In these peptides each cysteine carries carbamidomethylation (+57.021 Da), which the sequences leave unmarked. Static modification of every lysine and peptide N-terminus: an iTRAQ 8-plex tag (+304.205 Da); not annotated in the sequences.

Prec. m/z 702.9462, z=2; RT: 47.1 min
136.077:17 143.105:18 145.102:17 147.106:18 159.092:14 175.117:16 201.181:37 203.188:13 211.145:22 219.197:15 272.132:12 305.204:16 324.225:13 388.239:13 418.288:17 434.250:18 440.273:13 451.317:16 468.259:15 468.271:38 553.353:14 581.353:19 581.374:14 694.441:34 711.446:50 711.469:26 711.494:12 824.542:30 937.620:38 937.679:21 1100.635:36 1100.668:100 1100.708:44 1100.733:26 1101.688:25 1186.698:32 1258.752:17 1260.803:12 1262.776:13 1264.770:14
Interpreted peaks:
136.077 → imm. Y
175.117 → y1+
272.132 → y3-NH3+
324.225 → LLP internal
440.273 → a1+
468.271 → b1+
553.353 → a2+
581.353 → b2+
694.441 → b3+
711.446 → y7+
824.542 → y8+
937.620 → y9+
Likeliest peptide: YLLPLIVGGR (confidence 0.90)
Monoisotopic mass: 1403.8807 Da; Error: -2.0 ppm; Share of listed intensity explained: 31%; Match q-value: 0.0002; Precursor neutral mass: 1403.878 Da; Order not fixed by the main ion series: P4-G9

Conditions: In terms of species, the sample is from Felis catus. The peptides come from proteins digested with trypsin. Recorded on TripleTOF 5600.